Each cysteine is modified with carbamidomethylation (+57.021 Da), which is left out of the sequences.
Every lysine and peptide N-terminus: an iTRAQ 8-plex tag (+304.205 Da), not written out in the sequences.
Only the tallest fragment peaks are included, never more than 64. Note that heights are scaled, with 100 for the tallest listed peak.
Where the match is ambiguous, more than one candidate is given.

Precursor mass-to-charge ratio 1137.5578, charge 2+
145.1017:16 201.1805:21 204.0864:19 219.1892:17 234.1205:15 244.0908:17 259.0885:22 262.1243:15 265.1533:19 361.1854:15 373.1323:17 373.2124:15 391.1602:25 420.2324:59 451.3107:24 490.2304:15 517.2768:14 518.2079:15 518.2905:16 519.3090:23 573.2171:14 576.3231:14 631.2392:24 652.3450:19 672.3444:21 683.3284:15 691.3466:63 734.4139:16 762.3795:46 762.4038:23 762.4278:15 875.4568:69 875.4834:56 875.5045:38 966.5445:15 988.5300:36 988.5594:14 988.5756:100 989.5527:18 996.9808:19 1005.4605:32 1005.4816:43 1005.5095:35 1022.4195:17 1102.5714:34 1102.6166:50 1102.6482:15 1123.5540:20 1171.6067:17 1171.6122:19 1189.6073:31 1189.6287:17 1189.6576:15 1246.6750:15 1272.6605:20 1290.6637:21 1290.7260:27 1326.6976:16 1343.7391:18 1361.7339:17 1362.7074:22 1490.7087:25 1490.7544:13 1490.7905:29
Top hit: DVGDALLNSTAEEENFVF [0.99]
Modifications: only the fixed ones; Theoretical neutral mass: 2273.1006 Da; Precursor mass error: +0.2 ppm; Explained intensity: 32%; Cleavages seen: 13 of 17; Order taken from the database: E13-F16, V17-F18
Ion assignments:
* 265.1533 = y2
* 420.2324 = b1
* 519.3090 = b2
* 576.3231 = b3
* 691.3466 = b4
* 762.4038 = b5
* 875.4834 = b6
* 988.5594 = b7
* 1102.6166 = b8
* 1189.6287 = b9
* 1290.6637 = b10
* 1361.7339 = b11
* 1490.7544 = b12
* 1171.6122 = b9-H2O
* 1272.6605 = b10-H2O
* 244.0908 = internal GDA
* 361.1854 = internal NFV
* 373.1323 = internal EEN
* 391.1602 = internal ENF
* 490.2304 = internal ENFV

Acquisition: Sampled organism(s): Arachis hypogaea. Recorded for this sample: run type: fraction series; material: shell; extract: high-pH reversed-phase peptide fraction; itraq channels: mixed treatment conditions. Enzyme: trypsin. Instrument for these spectra: TripleTOF 5600.